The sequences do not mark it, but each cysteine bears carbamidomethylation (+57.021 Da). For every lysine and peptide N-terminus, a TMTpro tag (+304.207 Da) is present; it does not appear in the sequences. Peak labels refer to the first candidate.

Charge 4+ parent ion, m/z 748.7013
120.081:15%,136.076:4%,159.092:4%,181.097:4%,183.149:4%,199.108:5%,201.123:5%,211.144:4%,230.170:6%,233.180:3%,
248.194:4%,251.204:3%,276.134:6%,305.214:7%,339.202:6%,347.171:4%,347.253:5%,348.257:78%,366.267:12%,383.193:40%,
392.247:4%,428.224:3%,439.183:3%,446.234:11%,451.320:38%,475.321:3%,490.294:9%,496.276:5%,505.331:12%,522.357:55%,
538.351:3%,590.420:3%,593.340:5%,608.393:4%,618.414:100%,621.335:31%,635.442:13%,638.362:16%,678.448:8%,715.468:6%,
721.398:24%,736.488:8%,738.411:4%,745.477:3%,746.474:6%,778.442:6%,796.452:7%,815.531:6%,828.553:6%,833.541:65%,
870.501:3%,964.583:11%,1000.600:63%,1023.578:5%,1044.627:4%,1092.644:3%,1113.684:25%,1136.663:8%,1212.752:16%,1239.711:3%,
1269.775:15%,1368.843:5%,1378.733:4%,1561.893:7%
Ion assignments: 451.320 [y1], 522.357 [y2], 635.442 [y3], 736.488 [y4], 833.541 [y5], 964.583 [y6], 1092.644 [y7], 1239.711 [y8], 392.247 [b1], 505.331 [b2], 618.414 [b3], 715.468 [b4], 828.553 [b5], 1000.600 [b7], 1113.684 [b8], 1212.752 [b9], 1269.775 [b10], 1368.843 [b11], 815.531 [y5-18], 590.420 [a3], 181.097 [int PT-18], 183.149 [int IP-28], 199.108 [int PT], 201.123 [int IS], 211.144 [int IP], 276.134 [int FQ], 347.171 [int AFQ], 383.193 [int PLGD], 496.276 [int PLGDL], 120.081 [F immonium], 305.214 [whole tag]
Sequences that fit: {"SLIPLGDLVGVISIAFQMPTIAK": "99%"}
Theoretical neutral mass: 2990.7739 Da | Share of listed intensity explained: 65% | Backbone bonds with an ion: 18 of 22 | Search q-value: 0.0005 | Species: Rattus norvegicus | Precursor neutral mass: 2990.776 Da | Order not fixed by the main ion series: G6-D7, I12-A15

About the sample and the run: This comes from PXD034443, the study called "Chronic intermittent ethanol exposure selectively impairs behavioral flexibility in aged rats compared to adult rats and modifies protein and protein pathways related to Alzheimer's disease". The sample was taken from Rattus norvegicus. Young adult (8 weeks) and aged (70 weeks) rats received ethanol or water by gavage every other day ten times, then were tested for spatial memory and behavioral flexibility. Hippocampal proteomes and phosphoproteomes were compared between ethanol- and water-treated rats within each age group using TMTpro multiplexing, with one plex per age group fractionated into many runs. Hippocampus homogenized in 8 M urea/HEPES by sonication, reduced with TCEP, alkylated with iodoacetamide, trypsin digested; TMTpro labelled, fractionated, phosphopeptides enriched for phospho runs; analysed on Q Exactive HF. Recorded for this sample: material: hippocampus; time: aged (70 weeks old at start); tmt mix: ethanol gavage and water gavage rats; fraction: 5. Proteolytic enzyme: trypsin. Acquisition instrument: Q Exactive HF.